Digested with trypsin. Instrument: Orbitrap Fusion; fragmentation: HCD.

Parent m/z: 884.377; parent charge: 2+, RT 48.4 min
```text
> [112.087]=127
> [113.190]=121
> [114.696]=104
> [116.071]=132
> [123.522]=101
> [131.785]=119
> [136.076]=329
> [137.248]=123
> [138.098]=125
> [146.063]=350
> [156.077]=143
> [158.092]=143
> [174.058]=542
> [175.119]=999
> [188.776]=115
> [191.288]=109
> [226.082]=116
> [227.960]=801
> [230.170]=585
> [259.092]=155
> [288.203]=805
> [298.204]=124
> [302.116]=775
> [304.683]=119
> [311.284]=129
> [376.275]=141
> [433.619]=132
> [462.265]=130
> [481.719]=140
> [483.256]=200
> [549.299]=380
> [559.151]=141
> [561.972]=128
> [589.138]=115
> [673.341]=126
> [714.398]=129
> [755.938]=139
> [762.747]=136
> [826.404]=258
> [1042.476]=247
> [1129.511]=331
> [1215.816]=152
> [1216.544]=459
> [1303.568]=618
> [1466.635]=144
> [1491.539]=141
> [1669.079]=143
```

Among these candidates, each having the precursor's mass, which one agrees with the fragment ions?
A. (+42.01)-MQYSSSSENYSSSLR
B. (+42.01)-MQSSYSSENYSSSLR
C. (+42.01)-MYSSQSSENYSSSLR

It's A: (+42.01)-MQYSSSSENYSSSLR. The b and y ions that match come to 12 for A, 10 for B and 8 for C.

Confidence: 99%
Peak identities: y1 (175.119); y2 (288.203); b2 (302.116); y12 (1303.568); b1 (174.058); y11 (1216.544); y5 (549.299); a1 (146.063); y10 (1129.511); Y immonium (136.076); y7 (826.404); y9 (1042.476); y13 (1466.635); y1-NH3 (158.092); y4 (462.265); R-NH3 immonium (112.087)